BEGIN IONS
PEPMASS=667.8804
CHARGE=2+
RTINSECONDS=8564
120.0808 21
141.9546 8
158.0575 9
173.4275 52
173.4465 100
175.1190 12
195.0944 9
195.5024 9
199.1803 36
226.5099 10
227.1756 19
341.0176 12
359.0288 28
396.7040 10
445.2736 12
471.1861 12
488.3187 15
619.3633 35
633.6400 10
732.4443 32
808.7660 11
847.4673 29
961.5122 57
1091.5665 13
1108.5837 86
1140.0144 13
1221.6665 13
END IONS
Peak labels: 175.12 (y1); 488.32 (y4); 619.36 (y5); 732.44 (y6); 847.47 (y7); 961.51 (y8); 1108.58 (y9); 1221.67 (y10); 227.18 (b2); 199.18 (a2); 120.08 (imm. F)
Possible identities:
  ILFNDIMSILR | confident
Mods: none; Error: +2.6 ppm; Intensity explained: 53%; Bond coverage: 8 of 10; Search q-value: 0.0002; Protein match: Clathrin heavy chain linker domain-containing protein 1 (Clhc1, Q5M6W3); Position in protein: 564-574; Taxon: Mus musculus; Order taken from the database: S8-L10

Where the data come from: The sample was taken from Mus musculus. Conditions of this sample: material: testis lysate; treatment: SLX/SLXL1 antibody immunoprecipitation. Proteolytic enzyme: trypsin. The spectra were recorded with HCD fragmentation.